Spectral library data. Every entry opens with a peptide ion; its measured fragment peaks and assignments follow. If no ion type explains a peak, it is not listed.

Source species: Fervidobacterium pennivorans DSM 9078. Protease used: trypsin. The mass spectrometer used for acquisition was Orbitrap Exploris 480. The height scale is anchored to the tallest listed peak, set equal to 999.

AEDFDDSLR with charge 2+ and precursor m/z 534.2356
[120.081, 386][F immonium]  [158.092, 37][y1-NH3]  [173.092, 979][a2]  [175.119, 219][y1]  [201.087, 515][b2]  [227.067, 55][ED-H2O internal]
[235.108, 164][DF-CO internal]  [245.076, 84][ED internal]  [263.103, 59][DF internal]  [271.178, 31][y2-NH3]  [288.203, 40][y2]  [298.103, 22][b3-H2O]
[316.114, 189][b3]  [375.235, 303][y3]  [378.131, 26][DFD internal]  [490.261, 309][y4]  [588.267, 28][y5-NH3]  [605.288, 417][y5]
[752.356, 456][y6]  [849.376, 45][y7-H2O]  [850.364, 58][y7-NH3]  [867.383, 999][y7]  [978.417, 81][y8-H2O]  [979.408, 42][y8-NH3]
[996.427, 60][y8]
Estimated confidence: 99%

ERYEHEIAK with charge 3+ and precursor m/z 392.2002
[129.102, 786][y1-H2O]  [130.086, 604][y1-NH3]  [136.076, 93][Y immonium]  [147.113, 999][y1]  [200.139, 52][y2-H2O]  [218.150, 259][y2]
[267.110, 55][EH internal]  [269.125, 56][b2-NH3]  [286.152, 71][b2]  [299.173, 77][y5²⁺]  [331.234, 93][y3]  [358.162, 536][b5²⁺]
[386.198, 143][precursor-H2O³⁺]  [413.678, 124][b6-H2O²⁺]  [422.683, 823][b6²⁺]  [442.268, 62][y4-H2O]  [449.217, 68][b3]  [460.278, 110][y4]
[479.225, 142][b7²⁺]  [514.745, 69][b8²⁺]  [550.262, 149][a4]  [578.258, 437][b4]  [715.317, 220][b5]  [844.360, 234][b6]
Estimated confidence: 99%

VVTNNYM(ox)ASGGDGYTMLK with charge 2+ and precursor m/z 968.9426
[147.112, 358][y1]  [171.149, 669][a2]  [199.144, 587][b2]  [216.098, 344][ASG internal]  [260.196, 272][y2]  [330.141, 276][TNN internal]
[391.236, 215][y3]  [492.283, 342][y4]  [511.251, 203][b5-NH3]  [712.370, 503][y6]  [941.438, 676][y9]  [1028.470, 870][y10]
[1099.506, 999][y11]  [1182.548, 421][y12-CH4SO]  [1246.543, 598][y12]  [1345.615, 261][y13-CH4SO]  [1409.605, 233][y13]  [1410.608, 234][y13 isotope]
Estimated confidence: 99%

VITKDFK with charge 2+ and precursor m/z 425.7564
[120.081, 169][F immonium]  [129.103, 999][y1-H2O]  [130.087, 342][y1-NH3]  [147.113, 723][y1]  [185.165, 797][a2]  [213.160, 156][b2]
[294.182, 349][y2]  [345.178, 153][TKD internal]  [409.210, 141][y3]  [557.335, 82][b5]  [638.353, 527][y5]  [751.439, 161][y6]
Estimated confidence: 99%